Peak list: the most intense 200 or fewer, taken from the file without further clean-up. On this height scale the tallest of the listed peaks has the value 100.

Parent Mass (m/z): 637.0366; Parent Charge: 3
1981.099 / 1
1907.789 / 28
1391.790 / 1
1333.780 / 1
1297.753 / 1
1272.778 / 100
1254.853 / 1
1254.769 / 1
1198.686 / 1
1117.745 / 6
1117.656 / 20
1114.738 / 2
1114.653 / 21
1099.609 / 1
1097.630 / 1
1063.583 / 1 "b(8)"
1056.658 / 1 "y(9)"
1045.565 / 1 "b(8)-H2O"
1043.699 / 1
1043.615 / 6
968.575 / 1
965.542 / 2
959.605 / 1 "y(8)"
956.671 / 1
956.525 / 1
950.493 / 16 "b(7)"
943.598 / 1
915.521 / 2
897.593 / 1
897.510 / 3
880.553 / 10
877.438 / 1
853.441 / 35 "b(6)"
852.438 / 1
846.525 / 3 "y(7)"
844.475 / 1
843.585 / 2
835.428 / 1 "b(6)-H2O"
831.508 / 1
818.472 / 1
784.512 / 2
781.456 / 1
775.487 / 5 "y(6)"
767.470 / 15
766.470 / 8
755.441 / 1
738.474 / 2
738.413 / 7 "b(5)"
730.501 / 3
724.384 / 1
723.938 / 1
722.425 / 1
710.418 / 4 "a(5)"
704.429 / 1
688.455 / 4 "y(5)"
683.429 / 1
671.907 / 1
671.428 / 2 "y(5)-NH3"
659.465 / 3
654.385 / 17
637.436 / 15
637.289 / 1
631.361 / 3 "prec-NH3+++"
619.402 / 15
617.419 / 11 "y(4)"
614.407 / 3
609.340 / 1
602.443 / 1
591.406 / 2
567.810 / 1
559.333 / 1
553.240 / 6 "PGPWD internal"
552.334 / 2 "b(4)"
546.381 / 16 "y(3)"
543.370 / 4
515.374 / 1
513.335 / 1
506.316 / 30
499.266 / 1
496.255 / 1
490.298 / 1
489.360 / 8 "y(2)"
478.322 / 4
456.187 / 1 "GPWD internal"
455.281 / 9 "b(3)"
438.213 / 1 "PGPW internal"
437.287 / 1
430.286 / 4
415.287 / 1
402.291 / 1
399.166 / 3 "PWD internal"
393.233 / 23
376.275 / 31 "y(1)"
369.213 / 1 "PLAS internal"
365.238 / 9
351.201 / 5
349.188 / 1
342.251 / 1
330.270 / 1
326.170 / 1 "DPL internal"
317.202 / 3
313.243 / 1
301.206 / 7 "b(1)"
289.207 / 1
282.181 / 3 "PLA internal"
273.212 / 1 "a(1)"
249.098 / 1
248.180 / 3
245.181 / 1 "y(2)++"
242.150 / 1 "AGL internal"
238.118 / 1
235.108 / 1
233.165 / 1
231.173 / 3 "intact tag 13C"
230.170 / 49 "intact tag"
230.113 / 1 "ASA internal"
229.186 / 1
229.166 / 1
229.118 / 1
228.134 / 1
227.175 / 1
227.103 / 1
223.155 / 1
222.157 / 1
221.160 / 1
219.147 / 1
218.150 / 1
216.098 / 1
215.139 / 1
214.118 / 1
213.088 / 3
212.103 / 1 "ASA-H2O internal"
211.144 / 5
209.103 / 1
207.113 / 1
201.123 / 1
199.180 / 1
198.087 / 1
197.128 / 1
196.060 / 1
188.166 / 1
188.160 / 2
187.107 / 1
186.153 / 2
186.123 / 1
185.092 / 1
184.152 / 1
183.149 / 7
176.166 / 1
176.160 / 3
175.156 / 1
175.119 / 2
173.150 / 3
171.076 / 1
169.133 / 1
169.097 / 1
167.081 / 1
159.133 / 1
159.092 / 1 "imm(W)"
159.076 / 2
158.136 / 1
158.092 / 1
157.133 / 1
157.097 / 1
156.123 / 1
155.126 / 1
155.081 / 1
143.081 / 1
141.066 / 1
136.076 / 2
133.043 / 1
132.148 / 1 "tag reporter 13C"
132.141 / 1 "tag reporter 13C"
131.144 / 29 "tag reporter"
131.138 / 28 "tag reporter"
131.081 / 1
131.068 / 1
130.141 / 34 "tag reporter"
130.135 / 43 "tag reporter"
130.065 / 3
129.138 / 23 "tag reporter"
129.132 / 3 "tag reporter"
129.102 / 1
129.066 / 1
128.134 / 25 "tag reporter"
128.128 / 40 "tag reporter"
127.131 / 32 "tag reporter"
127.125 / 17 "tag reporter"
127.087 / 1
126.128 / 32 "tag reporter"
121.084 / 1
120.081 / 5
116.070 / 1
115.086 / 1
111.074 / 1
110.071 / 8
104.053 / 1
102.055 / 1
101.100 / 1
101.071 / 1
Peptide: [TMT6plex]-APGPWDPLASAAGLK[TMT6plex]
ID confidence: very high, 99%
Also possible: none
Modifications: a TMT 6/10/11-plex tag on the N-terminus and a TMT 6/10/11-plex tag on K15
Elemental formula: C83[13C]8H143N19[15N]2O23
Mass error: +0.3 ppm
Explained intensity: 53%
Bond coverage: 13 of 14
Protein's organism: Homo sapiens
Measured neutral mass: 1908.088 Da

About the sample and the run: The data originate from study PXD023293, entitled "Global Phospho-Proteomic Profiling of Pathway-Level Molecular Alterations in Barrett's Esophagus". The biological material was derived from Homo sapiens. Digested with trypsin. The mass spectrometer was Q Exactive HF-X. Where isotope peaks gave a fragment's charge, it was converted to its singly charged m/z.